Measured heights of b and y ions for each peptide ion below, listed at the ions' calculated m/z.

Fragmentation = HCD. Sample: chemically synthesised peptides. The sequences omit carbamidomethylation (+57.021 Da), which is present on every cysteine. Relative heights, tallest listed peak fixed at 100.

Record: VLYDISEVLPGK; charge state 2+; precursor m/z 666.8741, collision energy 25
147.113 2% [y1]
204.134 5% [y2]
213.160 73% [b2]
301.187 100% [y3]
376.223 7% [b3]
414.271 20% [y4]
421.753 2% [y8^2]
491.250 19% [b4]
513.340 6% [y5]
560.798 13% [y10^2]
604.334 7% [b5]
617.340 3% [y11^2]
642.382 8% [y6]
691.366 2% [b6]
729.414 40% [y7]
820.409 8% [b7]
842.498 14% [y8]
919.477 7% [b8]
957.525 25% [y9]
1032.561 4% [b9]
1120.589 63% [y10]
1233.672 4% [y11]

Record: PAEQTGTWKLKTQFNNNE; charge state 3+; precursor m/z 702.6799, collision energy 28
148.060 57% [y1]
169.097 100% [b2]
262.103 60% [y2]
298.140 67% [b3]
376.146 22% [y3]
426.198 52% [b4]
490.189 12% [y4]
527.246 24% [b5]
556.790 24% [b10^2]
584.267 10% [b6]
620.838 21% [b11^2]
637.258 6% [y5]
671.362 18% [b12^2]
685.315 46% [b7]
711.362 7% [y11^2]
735.391 25% [b13^2]
790.397 6% [y13^2]
808.925 27% [b14^2]
840.921 16% [y14^2]
865.947 43% [b15^2]
871.394 25% [b8]
904.950 10% [y15^2]
922.968 37% [b16^2]
969.471 22% [y16^2]
979.990 21% [b17^2]
994.459 18% [y8]
999.489 12% [b9]
1004.990 31% [y17^2]
1107.543 15% [y9]
1112.573 12% [b10]
1235.638 7% [y10]

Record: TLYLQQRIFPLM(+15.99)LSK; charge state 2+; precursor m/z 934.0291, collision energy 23
147.113 4% [y1]
215.139 3% [b2]
234.145 18% [y2]
347.229 18% [y3]
378.202 12% [b3]
494.264 15% [y4]
704.401 86% [y6]
745.432 9% [y12^2]
760.918 9% [b12^2]
817.460 8% [b13^2]
826.963 17% [y13^2]
851.470 22% [y7]
860.976 18% [b14^2]
1016.589 27% [b8]
1163.657 100% [b9]
1373.794 11% [b11]
1376.772 7% [y11]
1520.829 11% [b12]
1633.913 12% [b13]
1720.945 8% [b14]

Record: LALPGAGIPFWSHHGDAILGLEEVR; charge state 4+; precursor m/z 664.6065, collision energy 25
185.128 30% [b2]
274.187 4% [y2]
298.213 14% [b3]
323.182 2% [y5^2]
351.693 2% [y6^2]
403.230 4% [y3]
408.235 9% [y7^2]
532.273 14% [y4]
552.948 4% [b16^3]
580.345 6% [b7]
645.357 5% [y5]
654.849 2% [y12^2]
654.999 9% [y17^3]
693.429 2% [b8]
702.378 30% [y6]
754.387 2% [y21^3]
766.894 2% [y14^2]
786.738 100% [y22^3]
815.462 12% [y7]
824.432 19% [y23^3]
828.918 18% [b16^2]
859.934 2% [y15^2]
864.436 4% [b17^2]
920.978 6% [b18^2]
933.468 2% [y16^2]
977.520 1% [b19^2]
981.995 35% [y17^2]
1006.031 2% [b20^2]
1131.077 1% [y21^2]

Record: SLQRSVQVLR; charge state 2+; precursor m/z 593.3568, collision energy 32
175.119 100% [y1]
201.123 14% [b2]
288.203 12% [y2]
329.182 5% [b3]
336.195 2% [b6^2]
387.271 10% [y3]
400.225 13% [b7^2]
429.269 6% [y7^2]
449.759 9% [b8^2]
485.283 22% [b4]
493.299 7% [y8^2]
506.301 2% [b9^2]
515.330 17% [y4]
549.841 3% [y9^2]
614.398 14% [y5]
671.383 12% [b6]
701.430 45% [y6]
799.442 28% [b7]
898.510 33% [b8]
1011.595 41% [b9]